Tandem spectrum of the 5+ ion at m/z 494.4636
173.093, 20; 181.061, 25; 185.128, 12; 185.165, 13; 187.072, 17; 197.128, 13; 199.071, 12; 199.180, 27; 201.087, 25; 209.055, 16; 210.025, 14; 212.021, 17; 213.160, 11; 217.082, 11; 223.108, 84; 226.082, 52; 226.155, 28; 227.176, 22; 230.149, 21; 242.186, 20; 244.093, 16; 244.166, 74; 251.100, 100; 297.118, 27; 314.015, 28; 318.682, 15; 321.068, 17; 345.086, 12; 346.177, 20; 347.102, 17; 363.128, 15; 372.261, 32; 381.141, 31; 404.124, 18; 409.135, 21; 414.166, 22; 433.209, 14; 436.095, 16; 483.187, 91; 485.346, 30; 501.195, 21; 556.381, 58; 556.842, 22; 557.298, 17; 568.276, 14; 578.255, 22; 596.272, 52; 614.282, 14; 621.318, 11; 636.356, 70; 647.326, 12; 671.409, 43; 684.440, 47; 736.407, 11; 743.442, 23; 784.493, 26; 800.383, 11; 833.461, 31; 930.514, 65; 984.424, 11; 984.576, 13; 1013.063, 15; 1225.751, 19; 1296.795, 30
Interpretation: ENAELKDENEALKAEIDALKPK 99%
Mods: none; Formula: C106H178N28O39; Monoisotopic mass: 2467.2806 Da; Error: +0.4 ppm; Bond coverage: 13 of 21; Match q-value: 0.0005; Source protein: Uncharacterized protein (NEMVEDRAFT_v1g246748, A7SQE6); Organism: Nematostella vectensis; Precursor neutral mass: 2467.282 Da; Residues the ladder does not order: E1-N2, A3-E4, L5-D7, E8-E10, A14-E15, P21-K22
Peak assignments:
226.082  b2-H2O
226.155  y2-H2O
244.093  b2
244.166  y2
297.118  b3-H2O
372.261  y3
485.346  y4
556.381  y5
556.842  y10 2+
671.409  y6
784.493  y7
800.383  b7
984.576  y9
1013.063  y18 2+
1225.751  y11
1296.795  y12

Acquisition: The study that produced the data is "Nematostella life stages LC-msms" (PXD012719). The sample is from Nematostella vectensis. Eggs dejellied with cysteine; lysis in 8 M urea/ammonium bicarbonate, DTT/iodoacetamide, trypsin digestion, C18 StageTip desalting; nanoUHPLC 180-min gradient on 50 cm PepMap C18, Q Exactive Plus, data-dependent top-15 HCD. Protein digestion was performed with trypsin. Note that fragments of known charge are reported as if singly charged.